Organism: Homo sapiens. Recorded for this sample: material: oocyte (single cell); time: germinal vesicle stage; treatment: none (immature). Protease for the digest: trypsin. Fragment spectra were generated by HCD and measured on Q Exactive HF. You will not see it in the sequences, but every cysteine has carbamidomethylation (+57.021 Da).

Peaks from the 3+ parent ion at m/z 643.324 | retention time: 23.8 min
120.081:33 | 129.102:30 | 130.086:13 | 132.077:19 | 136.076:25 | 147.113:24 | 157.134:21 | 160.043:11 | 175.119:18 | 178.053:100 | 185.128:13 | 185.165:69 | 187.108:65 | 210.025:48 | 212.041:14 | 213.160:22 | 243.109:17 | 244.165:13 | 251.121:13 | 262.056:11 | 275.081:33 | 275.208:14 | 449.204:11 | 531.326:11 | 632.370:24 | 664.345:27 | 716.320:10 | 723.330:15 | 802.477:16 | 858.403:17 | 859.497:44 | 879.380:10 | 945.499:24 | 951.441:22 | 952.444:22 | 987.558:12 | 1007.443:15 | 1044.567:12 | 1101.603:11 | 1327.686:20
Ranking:
* LVNCNPADVGQQLEDKK (highly likely, 90%)
Modified residues: only the fixed ones
Chemical formula: C80H134N24O29S
Theoretical neutral mass: 1926.9469 Da
Intensity explained: 35%
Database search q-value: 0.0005
From protein: Inactive protein-arginine deiminase type-6 (PADI6, Q6TGC4)
Precursor neutral mass: 1926.950 Da
Specificity: one end was not made by the enzyme
Identified fragments:
mz,ion
147.113,y1
275.208,y2
945.499,y8
1044.567,y9
1327.686,y12
664.345,y12++
858.403,y15++
213.160,b2
129.102,y1-H2O
130.086,y1-NH3
187.108,y3-NH3++
185.165,a2